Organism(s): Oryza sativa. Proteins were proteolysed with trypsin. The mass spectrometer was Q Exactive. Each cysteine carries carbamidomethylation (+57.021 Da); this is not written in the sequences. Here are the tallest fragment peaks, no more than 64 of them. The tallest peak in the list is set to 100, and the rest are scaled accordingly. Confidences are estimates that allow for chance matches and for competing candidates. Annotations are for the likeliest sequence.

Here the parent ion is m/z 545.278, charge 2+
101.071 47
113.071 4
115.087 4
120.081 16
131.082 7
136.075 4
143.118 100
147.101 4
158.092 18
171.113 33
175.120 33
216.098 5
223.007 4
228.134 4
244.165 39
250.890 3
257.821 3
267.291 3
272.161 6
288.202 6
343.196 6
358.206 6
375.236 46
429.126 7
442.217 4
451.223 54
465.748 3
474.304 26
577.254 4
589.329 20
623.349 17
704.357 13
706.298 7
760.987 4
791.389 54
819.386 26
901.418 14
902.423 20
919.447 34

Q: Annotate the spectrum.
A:
* 175.120 = y1
* 288.202 = y2
* 375.236 = y3
* 474.304 = y4
* 589.329 = y5
* 704.357 = y6
* 791.389 = y7
* 919.447 = y8
* 171.113 = b2
* 158.092 = y1-NH3
* 358.206 = y3-NH3
* 902.423 = y8-NH3
* 451.223 = y8-H2O++
* 143.118 = a2
* 216.098 = int QS
* 228.134 = int VQ
* 101.071 = Q immonium

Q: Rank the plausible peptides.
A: AVQSDDVSLR (0.99)

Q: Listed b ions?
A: b2.